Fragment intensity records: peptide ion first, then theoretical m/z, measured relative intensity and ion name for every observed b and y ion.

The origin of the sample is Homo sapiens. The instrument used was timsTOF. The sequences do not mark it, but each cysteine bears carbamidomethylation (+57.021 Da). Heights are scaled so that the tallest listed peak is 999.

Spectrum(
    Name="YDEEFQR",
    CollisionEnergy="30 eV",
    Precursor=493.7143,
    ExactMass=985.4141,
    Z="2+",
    ions=[(708.331, 999, "y5"), (579.289, 568, "y4"), (823.358, 523, "y6"), (450.246, 298, "y3"), (303.178, 146, "y2"), (408.140, 62, "b3"), (279.098, 59, "b2"), (537.183, 26, "b4"), (684.251, 20, "b5")]
)

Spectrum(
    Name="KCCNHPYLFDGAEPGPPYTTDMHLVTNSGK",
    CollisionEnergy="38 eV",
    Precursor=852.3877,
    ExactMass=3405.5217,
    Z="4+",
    ions=[(537.236, 999, "b8(2+)"), (480.694, 534, "b7(2+)"), (493.758, 529, "y9(2+)"), (1007.981, 529, "y19(2+)"), (668.284, 470, "b10(2+)"), (797.318, 465, "b6"), (506.257, 414, "y5"), (733.851, 414, "y13(2+)"), (1101.536, 410, "y10"), (796.835, 376, "b13(2+)"), (830.904, 376, "y15(2+)"), (859.414, 359, "y16(2+)"), (1167.539, 341, "y22(2+)"), (845.361, 337, "b14(2+)"), (1052.456, 337, "b18(2+)"), (1224.081, 337, "y23(2+)"), (907.941, 269, "y17(2+)"), (1094.005, 230, "y21(2+)"), (605.325, 226, "y6"), (1202.583, 213, "y11"), (732.313, 192, "b12(2+)"), (1335.561, 188, "b10"), (718.409, 184, "y7"), (1036.491, 137, "y20(2+)"), (700.265, 120, "b5"), (855.468, 94, "y8"), (960.381, 90, "b7"), (986.509, 38, "y9")]
)

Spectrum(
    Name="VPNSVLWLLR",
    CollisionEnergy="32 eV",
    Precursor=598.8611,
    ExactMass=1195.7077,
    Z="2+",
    ions=[(587.366, 999, "y4"), (288.203, 922, "y2"), (401.287, 855, "y3"), (497.272, 730, "b5"), (197.128, 615, "b2"), (700.450, 605, "y5"), (398.203, 586, "b4"), (886.551, 577, "y7"), (1000.594, 451, "y8"), (799.519, 336, "y6"), (796.435, 230, "b7"), (1097.647, 183, "y9")]
)

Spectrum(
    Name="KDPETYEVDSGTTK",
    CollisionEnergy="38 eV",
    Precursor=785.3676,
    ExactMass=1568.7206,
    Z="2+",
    ions=[(836.400, 999, "y8"), (349.208, 470, "y3"), (1100.511, 470, "y10"), (999.463, 455, "y9"), (1441.633, 365, "y13"), (863.378, 358, "b7"), (608.289, 328, "y6"), (406.230, 298, "y4"), (734.336, 231, "b6"), (1221.527, 157, "b11"), (1326.606, 75, "y12"), (707.357, 67, "y7"), (1077.474, 67, "b9")]
)

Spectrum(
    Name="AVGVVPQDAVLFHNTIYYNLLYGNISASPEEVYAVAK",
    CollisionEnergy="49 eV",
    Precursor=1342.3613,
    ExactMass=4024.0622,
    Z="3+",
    ions=[(1108.081, 999, "b20(2+)"), (1246.155, 844, "b22(2+)"), (1005.525, 659, "y9"), (1388.229, 592, "b25(2+)"), (905.965, 543, "y17(2+)"), (426.271, 534, "b5"), (908.472, 388, "y8"), (1092.557, 87, "y10")]
)

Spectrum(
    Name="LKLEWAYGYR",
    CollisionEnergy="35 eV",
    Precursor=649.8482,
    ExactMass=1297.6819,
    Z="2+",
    ions=[(1057.510, 999, "y8"), (355.270, 938, "b3"), (395.204, 765, "y3"), (815.383, 647, "y6"), (558.267, 549, "y4"), (484.313, 321, "b4"), (629.304, 314, "y5"), (944.426, 222, "y7")]
)

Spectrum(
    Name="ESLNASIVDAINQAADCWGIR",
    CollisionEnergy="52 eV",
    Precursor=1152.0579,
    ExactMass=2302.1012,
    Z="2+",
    ions=[(1303.621, 999, "y11"), (345.224, 966, "y3"), (330.166, 925, "b3"), (814.430, 834, "b8"), (1588.754, 768, "y14"), (515.246, 660, "b5"), (444.209, 545, "b4"), (602.278, 503, "b6"), (1190.537, 487, "y10"), (877.398, 454, "y7"), (715.362, 429, "b7"), (948.436, 413, "y8"), (1076.494, 413, "y9"), (1489.685, 388, "y13"), (691.334, 380, "y5"), (806.361, 305, "y6"), (531.304, 297, "y4"), (1374.658, 256, "y12"), (1113.579, 206, "b11"), (1000.495, 74, "b10")]
)

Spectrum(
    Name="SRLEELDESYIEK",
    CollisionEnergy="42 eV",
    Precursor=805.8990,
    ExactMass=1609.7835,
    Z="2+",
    ions=[(768.377, 999, "y6"), (1059.495, 804, "b9"), (1222.559, 658, "b10"), (486.267, 544, "b4"), (615.310, 512, "b5"), (276.155, 463, "y2"), (357.224, 374, "b3"), (728.394, 349, "b6"), (1367.658, 292, "y11"), (639.335, 252, "y5"), (996.488, 235, "y8"), (843.421, 187, "b7"), (972.463, 73, "b8")]
)

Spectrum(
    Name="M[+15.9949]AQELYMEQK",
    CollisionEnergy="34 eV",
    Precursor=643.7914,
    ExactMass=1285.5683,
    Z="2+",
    ions=[(535.254, 999, "y4"), (698.318, 664, "y5"), (1139.540, 539, "y9"), (404.214, 465, "y3"), (219.080, 449, "b2"), (940.444, 431, "y7"), (1012.411, 340, "b8"), (589.265, 284, "b5"), (1068.503, 278, "y8"), (883.369, 233, "b7"), (476.181, 227, "b4"), (811.402, 227, "y6"), (347.138, 182, "b3"), (752.328, 114, "b6")]
)

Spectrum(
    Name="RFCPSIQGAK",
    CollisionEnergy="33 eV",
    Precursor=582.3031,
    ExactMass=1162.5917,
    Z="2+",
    ions=[(403.230, 999, "y4"), (275.171, 908, "y3"), (761.376, 851, "b6"), (700.399, 704, "y7"), (860.429, 670, "y8"), (516.314, 659, "y5"), (889.435, 568, "b7"), (648.292, 545, "b5"), (1017.493, 545, "b9"), (464.207, 511, "b3"), (946.456, 284, "b8")]
)

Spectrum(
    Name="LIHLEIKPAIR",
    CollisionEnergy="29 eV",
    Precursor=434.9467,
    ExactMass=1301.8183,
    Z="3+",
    ions=[(456.293, 999, "y4"), (606.361, 419, "b5"), (939.599, 334, "y8"), (584.388, 326, "y5"), (359.240, 291, "y3"), (697.472, 230, "y6"), (538.832, 219, "y9(2+)"), (288.203, 211, "y2"), (826.515, 198, "y7"), (477.318, 174, "b4"), (364.234, 144, "b3")]
)

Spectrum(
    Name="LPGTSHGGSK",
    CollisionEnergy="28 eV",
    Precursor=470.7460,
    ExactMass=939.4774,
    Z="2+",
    ions=[(730.348, 999, "y8"), (827.401, 671, "y9"), (348.188, 535, "y4"), (794.379, 514, "b9"), (650.326, 371, "b7"), (673.326, 371, "y7"), (572.279, 257, "y6"), (485.247, 150, "y5")]
)

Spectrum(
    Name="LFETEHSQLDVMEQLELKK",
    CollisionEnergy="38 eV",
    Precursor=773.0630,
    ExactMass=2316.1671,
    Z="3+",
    ions=[(600.780, 999, "b10(2+)"), (486.725, 975, "b8(2+)"), (390.202, 749, "b3"), (844.384, 696, "b7"), (261.160, 534, "b2"), (737.403, 524, "y12(2+)"), (509.784, 504, "y8(2+)"), (913.969, 485, "y15(2+)"), (1029.015, 480, "y17(2+)"), (964.493, 450, "y16(2+)"), (887.520, 416, "y7"), (559.318, 387, "y9(2+)"), (517.334, 362, "y4"), (616.831, 348, "y10(2+)"), (1117.629, 328, "y9"), (620.293, 323, "b5"), (630.419, 323, "y5"), (780.356, 318, "b13(2+)"), (650.314, 313, "b11(2+)"), (844.385, 313, "b14(2+)"), (965.449, 313, "b16(2+)"), (1200.553, 294, "b10"), (1299.622, 284, "b11"), (849.448, 279, "y14(2+)"), (758.477, 250, "y6"), (491.250, 235, "b4"), (1018.560, 235, "y8"), (1430.662, 235, "b12"), (972.442, 191, "b8"), (1085.526, 176, "b9"), (1102.549, 132, "y18(2+)"), (673.373, 103, "y11(2+)"), (1559.705, 49, "b13")]
)

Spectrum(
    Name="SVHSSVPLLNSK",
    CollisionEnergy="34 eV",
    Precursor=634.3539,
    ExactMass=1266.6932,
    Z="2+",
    ions=[(324.167, 999, "b3"), (597.299, 736, "b6"), (671.409, 657, "y6"), (857.509, 543, "y8"), (1034.563, 543, "b10"), (348.188, 500, "y3"), (1081.600, 500, "y10"), (461.272, 421, "y4"), (1121.595, 263, "b11"), (944.541, 219, "y9"), (770.477, 175, "y7")]
)